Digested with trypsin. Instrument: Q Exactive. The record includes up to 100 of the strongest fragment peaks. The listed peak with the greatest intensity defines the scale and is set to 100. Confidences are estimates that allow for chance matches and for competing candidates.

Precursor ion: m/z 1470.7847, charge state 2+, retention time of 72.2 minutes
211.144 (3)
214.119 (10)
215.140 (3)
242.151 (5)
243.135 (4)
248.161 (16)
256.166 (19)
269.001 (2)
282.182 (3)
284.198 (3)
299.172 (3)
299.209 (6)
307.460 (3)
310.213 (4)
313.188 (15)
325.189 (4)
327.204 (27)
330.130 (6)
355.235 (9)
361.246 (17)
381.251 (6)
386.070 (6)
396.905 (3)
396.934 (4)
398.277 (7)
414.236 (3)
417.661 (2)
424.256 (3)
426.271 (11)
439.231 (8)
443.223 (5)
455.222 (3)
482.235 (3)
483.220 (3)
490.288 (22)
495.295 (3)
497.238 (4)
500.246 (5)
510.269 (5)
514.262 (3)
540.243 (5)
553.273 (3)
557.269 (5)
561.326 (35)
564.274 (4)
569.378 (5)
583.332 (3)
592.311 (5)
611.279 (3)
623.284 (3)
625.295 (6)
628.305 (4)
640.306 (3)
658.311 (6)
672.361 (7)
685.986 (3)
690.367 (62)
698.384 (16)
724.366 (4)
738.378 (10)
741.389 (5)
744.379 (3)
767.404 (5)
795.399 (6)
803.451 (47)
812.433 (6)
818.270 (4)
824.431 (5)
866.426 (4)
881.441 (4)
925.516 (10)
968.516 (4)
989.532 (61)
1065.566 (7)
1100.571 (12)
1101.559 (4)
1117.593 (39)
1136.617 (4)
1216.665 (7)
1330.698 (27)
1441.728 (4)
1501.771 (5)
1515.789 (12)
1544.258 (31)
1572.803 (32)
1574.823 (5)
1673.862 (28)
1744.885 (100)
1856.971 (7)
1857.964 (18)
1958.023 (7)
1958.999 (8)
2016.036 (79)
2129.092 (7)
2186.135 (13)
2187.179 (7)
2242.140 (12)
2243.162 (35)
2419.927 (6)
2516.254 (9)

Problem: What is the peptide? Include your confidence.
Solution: LAAAVSNAGGLGTIATGGQNVQWIEAEITK (0.99)

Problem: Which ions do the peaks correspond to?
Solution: 214.119 -> int NV | 215.140 -> int TI | 242.151 -> int AAV | 243.135 -> int IE | 248.161 -> y2 | 256.166 -> b3 | 299.172 -> int AGGL | 299.209 -> a4 | 313.188 -> int AAAV | 327.204 -> b4 | 330.130 -> int EAE | 361.246 -> y3 | 398.277 -> a5 | 426.271 -> b5 | 490.288 -> y4 | 495.295 -> b6-H2O | 557.269 -> int QWIE | 561.326 -> y5 | 672.361 -> y6-H2O | 690.367 -> y6 | 698.384 -> b8 | 738.378 -> b9-NH3 | 795.399 -> b10-NH3 | 803.451 -> y7 | 812.433 -> b10 | 925.516 -> b11 | 989.532 -> y8 | 1065.566 -> b13-H2O | 1100.571 -> y9-NH3 | 1117.593 -> y9 | 1216.665 -> y10 | 1330.698 -> y11 | 1441.728 -> y12-NH3 | 1515.789 -> y13 | 1572.803 -> y14 | 1673.862 -> y15 | 1744.885 -> y16 | 1857.964 -> y17 | 1958.999 -> y18 | 2016.036 -> y19 | 2186.135 -> y21 | 2243.162 -> y22

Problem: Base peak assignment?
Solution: For m/z 1744.885, the assignment is y16: the last 16 residues (ATGGQNVQWIEAEITK), charge 1+.